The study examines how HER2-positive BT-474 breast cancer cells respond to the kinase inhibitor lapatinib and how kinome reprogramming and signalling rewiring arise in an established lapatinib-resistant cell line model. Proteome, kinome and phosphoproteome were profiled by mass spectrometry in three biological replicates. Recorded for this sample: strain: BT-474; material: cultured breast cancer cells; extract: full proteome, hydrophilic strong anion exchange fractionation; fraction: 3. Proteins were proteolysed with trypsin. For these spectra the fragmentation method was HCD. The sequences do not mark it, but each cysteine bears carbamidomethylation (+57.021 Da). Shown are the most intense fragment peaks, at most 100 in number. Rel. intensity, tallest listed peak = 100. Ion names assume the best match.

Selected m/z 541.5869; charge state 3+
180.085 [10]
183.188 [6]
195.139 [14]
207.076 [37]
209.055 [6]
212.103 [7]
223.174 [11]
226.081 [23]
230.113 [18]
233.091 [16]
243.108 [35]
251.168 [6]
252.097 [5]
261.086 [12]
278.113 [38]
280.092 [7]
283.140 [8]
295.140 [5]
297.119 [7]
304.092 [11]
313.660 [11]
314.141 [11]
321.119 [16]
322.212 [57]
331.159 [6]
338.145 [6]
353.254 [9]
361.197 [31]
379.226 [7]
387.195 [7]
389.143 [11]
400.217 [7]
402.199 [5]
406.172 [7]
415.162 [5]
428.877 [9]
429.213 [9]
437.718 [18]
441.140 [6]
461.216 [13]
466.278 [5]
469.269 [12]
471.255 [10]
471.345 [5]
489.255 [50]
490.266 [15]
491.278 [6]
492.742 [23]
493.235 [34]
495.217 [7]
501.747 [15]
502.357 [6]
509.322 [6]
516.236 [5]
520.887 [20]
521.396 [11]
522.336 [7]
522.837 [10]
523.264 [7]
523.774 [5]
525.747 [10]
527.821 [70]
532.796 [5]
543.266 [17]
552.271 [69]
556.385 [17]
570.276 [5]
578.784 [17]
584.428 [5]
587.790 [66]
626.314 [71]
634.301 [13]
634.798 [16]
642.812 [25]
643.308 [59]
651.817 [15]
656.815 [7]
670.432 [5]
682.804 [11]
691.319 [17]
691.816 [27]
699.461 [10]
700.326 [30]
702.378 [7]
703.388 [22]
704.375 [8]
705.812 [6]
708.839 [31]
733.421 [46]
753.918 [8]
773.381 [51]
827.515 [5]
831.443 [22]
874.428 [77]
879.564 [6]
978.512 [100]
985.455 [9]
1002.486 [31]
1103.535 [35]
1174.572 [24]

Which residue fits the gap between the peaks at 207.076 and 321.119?
Gap: 114.043 | Match: asparagine (N) | Residue mass: 114.043

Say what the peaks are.
y2 (361.197), y3 (489.255), y4 (626.314), y4 2+ (313.660), y5 (773.381), y5 2+ (387.195), y6 (874.428), y6 2+ (437.718), y7 (1002.486), y7 2+ (501.747), y8 (1103.535), y8 2+ (552.271), y9 (1174.572), y9 2+ (587.790), y10 2+ (651.817), y11 2+ (708.839), b1 (207.076), b2 (321.119), y7-NH3 (985.455), y7-H2O 2+ (492.742), y7-NH3 2+ (493.235), y8-H2O 2+ (543.266), y9-H2O 2+ (578.784), y10-H2O 2+ (642.812), y10-NH3 2+ (643.308), y11-NH3 2+ (700.326), b2-NH3 (304.092), int TQ-H2O (212.103), int TQ (230.113), int NQ (243.108), int TQT (331.159), int ATQT (402.199)

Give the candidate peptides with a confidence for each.
[Carbamyl]-YNQATQTFHQWR
Estimated confidence: very high